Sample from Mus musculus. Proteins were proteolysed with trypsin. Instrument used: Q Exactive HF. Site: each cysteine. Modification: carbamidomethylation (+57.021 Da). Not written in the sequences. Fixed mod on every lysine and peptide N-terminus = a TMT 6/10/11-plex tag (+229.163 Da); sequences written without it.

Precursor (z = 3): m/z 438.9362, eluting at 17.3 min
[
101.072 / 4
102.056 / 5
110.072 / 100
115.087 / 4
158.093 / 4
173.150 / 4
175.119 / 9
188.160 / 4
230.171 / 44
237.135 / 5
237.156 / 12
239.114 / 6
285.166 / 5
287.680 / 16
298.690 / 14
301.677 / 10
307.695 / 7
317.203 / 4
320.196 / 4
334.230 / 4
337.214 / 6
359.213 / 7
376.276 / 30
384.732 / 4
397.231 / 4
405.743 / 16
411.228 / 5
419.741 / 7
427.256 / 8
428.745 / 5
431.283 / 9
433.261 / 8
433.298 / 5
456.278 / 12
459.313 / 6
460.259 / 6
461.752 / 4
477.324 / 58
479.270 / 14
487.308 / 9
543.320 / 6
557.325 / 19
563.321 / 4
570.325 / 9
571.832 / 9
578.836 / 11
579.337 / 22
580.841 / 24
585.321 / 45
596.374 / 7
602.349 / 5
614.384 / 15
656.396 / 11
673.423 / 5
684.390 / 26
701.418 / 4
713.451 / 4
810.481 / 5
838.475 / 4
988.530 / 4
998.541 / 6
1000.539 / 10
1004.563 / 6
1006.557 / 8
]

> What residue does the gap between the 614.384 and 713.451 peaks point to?
Subtraction gives 99.067, which matches the residue mass of valine (V) (99.068).

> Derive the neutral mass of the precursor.
Neutral mass: 1313.787 Da; formula: (m/z − 1.00728) × 3.

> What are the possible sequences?
SREVHTK
How sure: confident

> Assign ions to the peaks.
110.072 (immonium H); 477.324 (y2+); 585.321 (b3-NH3+); 230.171 (whole tag); 376.276 (y1+); 684.390 (b4-NH3+); 614.384 (y3+); 298.690 (y3-H2O++); 237.156 (b2++); 456.278 (b2-NH3+); 301.677 (b3++); 433.261 (precursor-NH3+++); 596.374 (y3-H2O+); 419.741 (b5++); 307.695 (y3++); 239.114 (internal HT); 459.313 (y2-H2O+); 102.056 (immonium E); 237.135 (internal VH); 602.349 (b3+); 411.228 (b5-NH3++); 810.481 (a5+); 673.423 (a4+); 461.752 (b6-NH3++); 838.475 (b5+); 713.451 (y4+); 317.203 (b1+); 701.418 (b4+)

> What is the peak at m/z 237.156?
The ion observed at m/z 237.156 is b2++. It represents the first 2 residues (SR), charge 2+.

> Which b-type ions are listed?
b1, b2, b3, b4 and b5.

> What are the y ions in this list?
y1, y2, y3 and y4.